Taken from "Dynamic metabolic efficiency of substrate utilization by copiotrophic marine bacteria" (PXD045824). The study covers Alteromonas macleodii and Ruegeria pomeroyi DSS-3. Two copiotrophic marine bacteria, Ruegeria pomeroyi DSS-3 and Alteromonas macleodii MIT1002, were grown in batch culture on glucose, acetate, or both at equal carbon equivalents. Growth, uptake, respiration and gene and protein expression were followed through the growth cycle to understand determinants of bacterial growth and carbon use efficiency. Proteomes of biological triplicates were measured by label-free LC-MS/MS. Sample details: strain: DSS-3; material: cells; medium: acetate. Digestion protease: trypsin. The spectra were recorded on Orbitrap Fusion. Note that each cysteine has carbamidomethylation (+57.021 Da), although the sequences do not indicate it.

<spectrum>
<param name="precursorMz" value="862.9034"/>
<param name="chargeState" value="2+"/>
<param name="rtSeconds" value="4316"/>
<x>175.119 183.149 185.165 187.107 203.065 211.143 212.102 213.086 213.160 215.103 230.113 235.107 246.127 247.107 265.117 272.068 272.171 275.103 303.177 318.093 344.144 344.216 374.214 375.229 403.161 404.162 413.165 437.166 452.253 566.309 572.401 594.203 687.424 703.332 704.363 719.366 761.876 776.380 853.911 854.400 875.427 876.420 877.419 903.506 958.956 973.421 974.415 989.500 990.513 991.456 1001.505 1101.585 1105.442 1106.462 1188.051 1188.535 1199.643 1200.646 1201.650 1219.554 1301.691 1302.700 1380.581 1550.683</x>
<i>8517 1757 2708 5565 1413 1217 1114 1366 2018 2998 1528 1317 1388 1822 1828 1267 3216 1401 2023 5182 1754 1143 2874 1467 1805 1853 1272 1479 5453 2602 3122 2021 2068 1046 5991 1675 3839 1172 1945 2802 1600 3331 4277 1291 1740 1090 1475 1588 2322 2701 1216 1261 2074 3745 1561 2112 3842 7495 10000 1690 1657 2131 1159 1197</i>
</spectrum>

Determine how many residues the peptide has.
The peptide has 14 residues.

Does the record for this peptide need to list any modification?
No.

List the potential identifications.
SDDFELDTDDLKRR, 0.99

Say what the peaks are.
175.119 = y1, 203.065 = b2, 318.093 = b3, 344.144 = internal-DDL, 452.253 = y7(2+), 566.309 = y9(2+), 572.401 = y4, 594.203 = b5, 687.424 = y5, 704.363 = y11(2+), 761.876 = y12(2+), 854.400 = precursor-17(2+), 903.506 = y7, 1001.505 = y8-17, 1550.683 = b13